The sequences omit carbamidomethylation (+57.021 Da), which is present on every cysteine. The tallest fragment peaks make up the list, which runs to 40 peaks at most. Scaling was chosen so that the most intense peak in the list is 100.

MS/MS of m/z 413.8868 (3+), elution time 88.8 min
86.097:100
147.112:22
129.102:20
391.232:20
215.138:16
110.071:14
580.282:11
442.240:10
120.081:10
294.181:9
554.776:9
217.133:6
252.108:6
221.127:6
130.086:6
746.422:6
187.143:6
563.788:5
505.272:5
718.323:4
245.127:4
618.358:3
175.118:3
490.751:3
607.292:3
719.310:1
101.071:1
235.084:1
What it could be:
* LENHQLNPFK, probability 0.99
Monoisotopic mass: 1238.6408 Da
Precursor error: -1.8 ppm
Explained intensity: 88%
Bond coverage: 8 of 9
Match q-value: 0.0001
Source protein: Methionine--tRNA ligase (metG, Q88NV7)
Position in protein: 519-528
Taxon: Pseudomonas putida
Precursor neutral mass: 1238.639 Da
Residues whose order the peaks leave open: E2-N3
Ion assignments:
y1	147.11
y2	294.18
y3	391.23
y4	505.27
y5	618.36
y6	746.42
y7++	442.24
y9++	563.79
y1-H2O	129.10
y1-NH3	130.09
y8-NH3++	490.75
y9-H2O++	554.78
a2	215.14
int. PF-CO	217.13
int. PF	245.13
int. NH	252.11
immonium L/I	86.10
immonium Q	101.07
immonium H	110.07
immonium F	120.08

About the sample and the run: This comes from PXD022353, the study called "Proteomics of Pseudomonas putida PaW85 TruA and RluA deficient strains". Material from Pseudomonas putida KT2440 was analysed. Sample details: strain: PaW85 (KT2440 isogenic); material: whole cells; genotype: truA deletion; medium: M9 glucose + casamino acids; time: mid-log phase. Protease: trypsin. Acquisition was done on LTQ Orbitrap XL.